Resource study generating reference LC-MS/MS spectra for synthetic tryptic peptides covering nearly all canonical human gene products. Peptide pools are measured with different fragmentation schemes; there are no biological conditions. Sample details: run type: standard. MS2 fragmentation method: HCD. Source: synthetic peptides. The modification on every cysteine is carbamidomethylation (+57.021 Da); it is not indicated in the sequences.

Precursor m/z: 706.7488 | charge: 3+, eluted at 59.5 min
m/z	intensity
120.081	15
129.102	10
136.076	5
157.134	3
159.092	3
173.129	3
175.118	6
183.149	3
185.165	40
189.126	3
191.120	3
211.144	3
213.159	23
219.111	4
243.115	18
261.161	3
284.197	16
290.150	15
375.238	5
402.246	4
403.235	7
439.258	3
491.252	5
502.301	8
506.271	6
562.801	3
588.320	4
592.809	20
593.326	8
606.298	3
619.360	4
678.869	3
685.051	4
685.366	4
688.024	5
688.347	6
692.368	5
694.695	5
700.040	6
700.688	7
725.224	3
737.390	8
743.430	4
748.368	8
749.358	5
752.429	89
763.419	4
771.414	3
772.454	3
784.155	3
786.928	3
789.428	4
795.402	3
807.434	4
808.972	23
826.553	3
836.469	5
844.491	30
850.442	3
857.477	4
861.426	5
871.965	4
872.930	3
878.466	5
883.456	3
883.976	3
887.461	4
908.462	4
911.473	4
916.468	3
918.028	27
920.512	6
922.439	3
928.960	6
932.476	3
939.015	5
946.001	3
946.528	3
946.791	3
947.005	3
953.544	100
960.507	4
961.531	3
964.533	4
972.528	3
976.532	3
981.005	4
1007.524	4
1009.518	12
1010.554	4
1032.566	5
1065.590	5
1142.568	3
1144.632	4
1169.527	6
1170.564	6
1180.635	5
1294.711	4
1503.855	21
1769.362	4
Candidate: VIAFAIPLLDTKVFVQTSR (almost certain, 99%)
Mods: none
Calculated monoisotopic mass: 2117.2249 Da
Explained intensity: 58%
Cleavages seen: 11 of 18
Observed mass: 2117.225 Da
What each peak is: imm F 120.081, y1+ 175.118, IP-CO internal 183.149, a2+ 185.165, AF-CO internal 191.120, IP internal 211.144, b2+ 213.159, AF internal 219.111, b3+ 284.197, AFA internal 290.150, KVF internal 375.238, IAFA internal 403.235, PLLD internal 439.258, y4+ 491.252, b5+ 502.301, y6+ 737.390, y13-H2O++ 743.430, y13++ 752.429, y14++ 808.972, y7+ 836.469, y15++ 844.491, y16++ 918.028, y17++ 953.544, y9+ 1065.590, y10+ 1180.635, y13+ 1503.855